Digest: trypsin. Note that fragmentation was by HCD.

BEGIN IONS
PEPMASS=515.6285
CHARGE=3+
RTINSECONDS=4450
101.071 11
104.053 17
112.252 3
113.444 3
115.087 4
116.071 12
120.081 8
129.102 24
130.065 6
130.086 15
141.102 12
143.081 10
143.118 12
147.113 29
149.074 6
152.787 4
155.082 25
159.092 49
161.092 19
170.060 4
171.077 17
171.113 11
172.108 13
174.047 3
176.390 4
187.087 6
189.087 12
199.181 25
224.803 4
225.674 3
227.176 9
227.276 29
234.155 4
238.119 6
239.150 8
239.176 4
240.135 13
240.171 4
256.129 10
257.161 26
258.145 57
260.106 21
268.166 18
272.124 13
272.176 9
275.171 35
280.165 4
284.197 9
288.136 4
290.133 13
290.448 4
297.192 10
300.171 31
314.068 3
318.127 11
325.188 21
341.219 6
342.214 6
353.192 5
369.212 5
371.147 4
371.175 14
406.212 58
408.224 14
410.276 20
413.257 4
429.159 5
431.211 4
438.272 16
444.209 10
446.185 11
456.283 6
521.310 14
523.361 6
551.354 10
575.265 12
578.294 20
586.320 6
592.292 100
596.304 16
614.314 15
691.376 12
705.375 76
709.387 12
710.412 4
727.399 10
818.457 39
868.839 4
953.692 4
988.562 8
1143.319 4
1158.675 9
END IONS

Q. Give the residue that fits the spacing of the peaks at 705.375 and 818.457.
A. Subtraction gives 113.082, which matches the residue mass of leucine or isoleucine (L/I) (113.084).

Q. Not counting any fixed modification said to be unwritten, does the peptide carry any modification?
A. No reportable modification.

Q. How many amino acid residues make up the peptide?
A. Number of residues: 14.

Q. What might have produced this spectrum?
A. TSTPGLGLLLWMQK
ID confidence: highly likely, 90%

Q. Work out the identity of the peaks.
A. Imm-Q at 101.071, Imm-M at 104.053, y1-H2O at 129.102, y1-NH3 at 130.086, internal-GL-CO at 143.118, y1 at 147.113, internal-PG at 155.082, Imm-W at 159.092, a2 at 161.092, b2-H2O at 171.077, internal-GL at 171.113, b2 at 189.087, internal-LL-CO at 199.181, internal-LL at 227.176, internal-TPG-H2O at 238.119, internal-TPG at 256.129, y2-H2O at 257.161, y2-NH3 at 258.145, internal-MQ at 260.106, internal-PGL at 268.166, b3-H2O at 272.124, internal-LW-CO at 272.176, y2 at 275.171, internal-LGL at 284.197, y4-NH3(2+) at 288.136, b3 at 290.133, internal-LW at 300.171, internal-WM at 318.127, internal-PGLG at 325.188, internal-GLGL at 341.219, y5(2+) at 353.192, internal-TPGL at 369.212, y3 at 406.212, internal-LLW at 413.257, internal-LWM at 431.211, internal-PGLGL at 438.272, b5 at 444.209, internal-WMQ at 446.185, internal-PGLGLL at 551.354, y4-NH3 at 575.265, a7 at 586.320, y4 at 592.292, b7-H2O at 596.304, b7 at 614.314, y5 at 705.375, b8-H2O at 709.387, b8 at 727.399, y6 at 818.457, y8 at 988.562, y10 at 1158.675